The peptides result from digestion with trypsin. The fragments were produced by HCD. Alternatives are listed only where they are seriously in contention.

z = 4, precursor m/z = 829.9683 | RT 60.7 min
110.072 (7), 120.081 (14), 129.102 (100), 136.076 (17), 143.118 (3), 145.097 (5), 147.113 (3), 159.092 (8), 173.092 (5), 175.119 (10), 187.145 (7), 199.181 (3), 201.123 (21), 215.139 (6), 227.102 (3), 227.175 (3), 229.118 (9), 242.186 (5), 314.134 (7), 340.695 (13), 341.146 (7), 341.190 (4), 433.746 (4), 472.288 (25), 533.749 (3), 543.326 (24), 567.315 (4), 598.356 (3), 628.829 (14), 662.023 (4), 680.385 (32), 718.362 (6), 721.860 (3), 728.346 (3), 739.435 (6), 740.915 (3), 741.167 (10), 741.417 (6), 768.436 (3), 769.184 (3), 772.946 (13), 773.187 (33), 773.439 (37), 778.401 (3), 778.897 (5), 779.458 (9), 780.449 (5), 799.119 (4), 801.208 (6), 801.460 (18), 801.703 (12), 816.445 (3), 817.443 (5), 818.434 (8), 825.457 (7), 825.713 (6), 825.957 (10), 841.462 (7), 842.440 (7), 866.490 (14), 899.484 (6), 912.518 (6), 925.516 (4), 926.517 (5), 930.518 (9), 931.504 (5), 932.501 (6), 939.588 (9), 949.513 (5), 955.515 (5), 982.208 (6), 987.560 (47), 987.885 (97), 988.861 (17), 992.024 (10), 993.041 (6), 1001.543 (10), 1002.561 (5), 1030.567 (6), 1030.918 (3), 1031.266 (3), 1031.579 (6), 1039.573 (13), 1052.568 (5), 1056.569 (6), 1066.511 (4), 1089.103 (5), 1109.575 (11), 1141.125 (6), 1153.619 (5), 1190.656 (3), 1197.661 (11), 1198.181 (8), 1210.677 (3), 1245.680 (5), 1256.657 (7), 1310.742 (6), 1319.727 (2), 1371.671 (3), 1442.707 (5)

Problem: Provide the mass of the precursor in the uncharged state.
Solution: Evaluating 4 × (m/z − 1.00728) gives 3315.844 Da.

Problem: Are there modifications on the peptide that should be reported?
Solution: No.

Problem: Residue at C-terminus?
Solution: The residue is arginine (R).

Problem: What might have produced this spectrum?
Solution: DIKPENLLLGLKGELKIADFGWSVHAPSLR 99%

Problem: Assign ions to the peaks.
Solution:
110.07 H immonium
120.08 F immonium
159.09 W immonium
175.12 y1
201.12 a2
229.12 b2
340.70 y6²⁺
341.15 int PEN
433.75 y8²⁺
472.29 y4
543.33 y5
567.32 int PENLL
628.83 y11²⁺
680.39 y6
721.86 y13²⁺
740.92 y27⁴⁺
778.40 y14²⁺
778.90 y14²⁺ M+1
779.46 y7
801.21 y29⁴⁺
801.46 y29⁴⁺ M+1
825.46 parent-H2O⁴⁺
825.71 parent-NH3⁴⁺
825.96 parent-NH3⁴⁺ M+1
842.44 y15²⁺
866.49 y8
925.52 b25³⁺
987.56 y27³⁺
992.02 y18²⁺
1052.57 y9
1109.58 y10
1141.13 y21²⁺
1197.66 y22²⁺
1245.68 y23-NH3²⁺
1256.66 y11
1310.74 y24²⁺
1371.67 y12
1442.71 y13